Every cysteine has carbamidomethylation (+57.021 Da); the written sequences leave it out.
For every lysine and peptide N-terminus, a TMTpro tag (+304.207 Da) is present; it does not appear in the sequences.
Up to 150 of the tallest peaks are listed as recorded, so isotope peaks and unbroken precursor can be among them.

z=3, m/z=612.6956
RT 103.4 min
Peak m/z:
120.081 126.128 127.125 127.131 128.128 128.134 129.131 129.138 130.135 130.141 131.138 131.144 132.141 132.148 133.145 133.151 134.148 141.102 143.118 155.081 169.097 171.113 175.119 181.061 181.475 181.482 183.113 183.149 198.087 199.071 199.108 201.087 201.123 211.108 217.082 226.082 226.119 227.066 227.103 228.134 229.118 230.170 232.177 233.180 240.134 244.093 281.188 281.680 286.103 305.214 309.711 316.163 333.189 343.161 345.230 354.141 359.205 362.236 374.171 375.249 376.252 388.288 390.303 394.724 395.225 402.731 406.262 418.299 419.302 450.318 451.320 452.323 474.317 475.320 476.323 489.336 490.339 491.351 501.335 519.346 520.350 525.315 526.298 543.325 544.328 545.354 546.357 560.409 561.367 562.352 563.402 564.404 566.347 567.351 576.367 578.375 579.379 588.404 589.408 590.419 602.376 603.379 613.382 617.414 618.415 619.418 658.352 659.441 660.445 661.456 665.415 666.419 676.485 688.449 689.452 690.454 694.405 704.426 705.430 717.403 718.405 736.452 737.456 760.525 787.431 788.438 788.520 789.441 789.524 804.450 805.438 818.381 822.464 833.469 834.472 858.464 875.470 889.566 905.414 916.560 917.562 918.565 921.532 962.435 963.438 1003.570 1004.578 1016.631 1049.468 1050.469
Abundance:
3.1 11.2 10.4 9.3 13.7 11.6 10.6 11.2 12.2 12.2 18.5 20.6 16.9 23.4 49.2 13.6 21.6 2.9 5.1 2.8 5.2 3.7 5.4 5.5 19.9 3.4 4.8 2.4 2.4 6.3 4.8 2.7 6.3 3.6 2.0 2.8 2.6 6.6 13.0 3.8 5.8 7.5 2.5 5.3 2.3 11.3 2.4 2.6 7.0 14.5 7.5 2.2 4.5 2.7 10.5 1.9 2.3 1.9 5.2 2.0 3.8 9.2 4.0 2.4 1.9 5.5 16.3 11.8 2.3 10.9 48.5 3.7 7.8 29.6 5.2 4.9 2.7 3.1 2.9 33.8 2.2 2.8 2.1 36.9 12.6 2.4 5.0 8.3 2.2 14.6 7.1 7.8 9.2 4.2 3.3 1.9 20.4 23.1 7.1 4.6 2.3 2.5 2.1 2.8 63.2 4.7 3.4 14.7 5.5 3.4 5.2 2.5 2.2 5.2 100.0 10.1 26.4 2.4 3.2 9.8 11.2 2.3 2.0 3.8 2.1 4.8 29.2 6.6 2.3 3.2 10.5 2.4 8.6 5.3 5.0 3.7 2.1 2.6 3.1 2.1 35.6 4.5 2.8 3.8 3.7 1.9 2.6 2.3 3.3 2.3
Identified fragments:
133.145: reporter ion
451.320: y1
132.148: reporter ion
134.148: reporter ion
131.144: reporter ion
131.138: reporter ion
132.141: reporter ion
305.214: whole tag
128.128: reporter ion
133.151: reporter ion
130.135: reporter ion
130.141: reporter ion
418.299: b1
128.134: reporter ion
126.128: reporter ion
129.138: reporter ion
129.131: reporter ion
127.125: reporter ion
127.131: reporter ion
566.347: y2
833.469: b5
665.415: y3
834.472: b5 13C
489.336: b2
567.351: y2 13C
390.303: a1
452.323: y1 13C
576.367: b3
490.339: b2 13C
666.419: y3 13C
704.426: b4
736.452: y4
419.302: b1 13C
737.456: y4 13C
1003.570: b7
Ranked matches:
1) IASQELGPAVDK (90%)
Molecular formula: C69[13C]14H140N16[15N]4O25; Theoretical neutral mass: 1835.0650 Da; Error: +0.0 ppm; Cleavages seen: 10 of 11; Neutral mass: 1835.065 Da
Probable co-eluting peptide: TIVAVEVQDQK/3 at m/z 613.37, with b2 519.346, y2 579.379, b3 618.415, b4 689.452, y3 694.405, b5 788.520, y4 822.464, b6 917.562, y5 921.532, b7 1016.631

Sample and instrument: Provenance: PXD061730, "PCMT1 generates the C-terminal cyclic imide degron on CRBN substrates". The study covers Homo sapiens and Mus musculus. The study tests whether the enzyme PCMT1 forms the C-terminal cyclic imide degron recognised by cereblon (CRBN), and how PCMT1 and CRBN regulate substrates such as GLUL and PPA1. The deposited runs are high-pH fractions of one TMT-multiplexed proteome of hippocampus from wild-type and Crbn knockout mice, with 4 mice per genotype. The sample: run type: fraction series; material: hippocampus; tmt channels: wild type and Crbn knockout mice (4 each); fraction: 4. The sample was digested using trypsin. MS/MS on Orbitrap Eclipse, fragmentation by HCD.